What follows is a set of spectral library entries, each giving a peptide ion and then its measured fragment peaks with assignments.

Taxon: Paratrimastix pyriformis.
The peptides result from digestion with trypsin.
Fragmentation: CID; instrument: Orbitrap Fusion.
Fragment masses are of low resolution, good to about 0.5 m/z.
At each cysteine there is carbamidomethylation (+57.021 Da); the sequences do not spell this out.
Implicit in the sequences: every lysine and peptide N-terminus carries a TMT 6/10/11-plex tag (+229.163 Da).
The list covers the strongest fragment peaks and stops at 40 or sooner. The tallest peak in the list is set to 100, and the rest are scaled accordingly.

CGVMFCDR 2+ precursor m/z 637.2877
230.2 14
362.2 9 a_1
376.3 9
390.3 17 b_1
433.3 11 y_3-NH3
447.2 10 b_2
458.8 29
473.3 19
474.3 7
546.4 35 b_3
580.2 14 y_4-NH3
591.8 26
597.2 11 y_4
603.9 12
604.5 7
605.2 15
616.3 10
619.3 10
621.1 16
628.4 44 parent-H2O^2
646.2 8
677.3 47 b_4
728.2 17 y_5
747.1 14
791.5 8
792.5 9
800.4 10
801.4 10
824.4 33 b_5
884.5 36 y_7
984.4 14 b_6
993.6 11
1044.5 22
1099.6 100 b_7
1100.5 16 b_7 iso1
1115.5 30
1116.6 40
1117.6 11
1118.6 13
1119.6 17
ID confidence: confident, 99%

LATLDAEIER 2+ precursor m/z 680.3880
230.3 17
301.3 4
315.4 8 a_1
343.4 14 b_1
386.3 3 a_2
414.3 17 b_2
417.3 19 y_3
515.4 7 b_3
547.4 5
565.4 4
601.3 6
617.3 100 y_5
618.4 5 y_5 iso1
628.3 11 b_4
644.4 4
648.4 6
658.4 8
659.3 4
660.5 4
671.5 29 parent-H2O^2
690.3 6
732.4 7 y_6
743.4 99 b_5
744.5 4 b_5 iso1
759.2 5
814.6 9 b_6
845.5 7 y_7
910.8 5
942.4 4
943.7 40 b_7
946.6 29 y_8
1017.6 28 y_9
1056.8 10 b_8
1130.7 8
1185.8 19 b_9
1201.7 4
1202.8 5
1203.7 5
1204.7 19
1205.8 17
ID confidence: confident, 99%